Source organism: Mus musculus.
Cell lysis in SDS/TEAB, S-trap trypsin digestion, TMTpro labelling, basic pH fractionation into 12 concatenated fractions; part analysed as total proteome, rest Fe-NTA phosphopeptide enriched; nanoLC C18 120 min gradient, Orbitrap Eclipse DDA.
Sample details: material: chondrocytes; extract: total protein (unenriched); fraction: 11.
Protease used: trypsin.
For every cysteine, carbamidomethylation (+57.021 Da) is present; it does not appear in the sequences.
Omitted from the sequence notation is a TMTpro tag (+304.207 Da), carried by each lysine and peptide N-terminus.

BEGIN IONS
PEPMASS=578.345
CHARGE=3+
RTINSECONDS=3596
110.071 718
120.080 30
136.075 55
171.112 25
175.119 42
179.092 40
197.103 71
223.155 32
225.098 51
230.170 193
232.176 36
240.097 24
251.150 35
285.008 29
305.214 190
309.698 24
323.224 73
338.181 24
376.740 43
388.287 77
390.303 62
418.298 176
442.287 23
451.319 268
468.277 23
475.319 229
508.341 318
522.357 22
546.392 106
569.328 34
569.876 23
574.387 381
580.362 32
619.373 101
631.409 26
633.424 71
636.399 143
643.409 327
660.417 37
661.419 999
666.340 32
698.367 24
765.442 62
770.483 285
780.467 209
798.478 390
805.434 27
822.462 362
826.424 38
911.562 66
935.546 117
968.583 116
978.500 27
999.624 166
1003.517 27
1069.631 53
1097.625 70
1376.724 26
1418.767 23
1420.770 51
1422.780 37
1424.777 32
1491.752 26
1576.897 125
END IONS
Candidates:
* LGVSHLGEQGK | 99%
Modified residues: only the fixed ones
Elemental formula: C64[13C]14H131N17[15N]4O22
Monoisotopic mass: 1732.0129 Da
Share of listed intensity explained: 80%
Cleavages seen: 10 of 10
Protein match: Elongin-A (Eloa, Q8CB77)
Residues: 221-231
Taxon: Mus musculus
Neutral mass: 1732.013 Da
Explained peaks: 451.319 y1 | 508.341 y2 | 636.399 y3 | 765.442 y4 | 822.462 y5 | 935.546 y6 | 468.277 y6^2+ | 418.298 b1 | 475.319 b2 | 574.387 b3 | 661.419 b4 | 798.478 b5 | 911.562 b6 | 968.583 b7 | 1097.625 b8 | 619.373 y3-NH3 | 805.434 y5-NH3 | 643.409 b4-H2O | 780.467 b5-H2O | 390.303 a1 | 546.392 a3 | 633.424 a4 | 770.483 a5 | 1069.631 a8 | 171.112 int(LG) | 197.103 int(SH-CO) | 223.155 int(HL-CO) | 225.098 int(SH) | 251.150 int(HL) | 338.181 int(SHL) | 110.071 Imm-H | 305.214 whole tag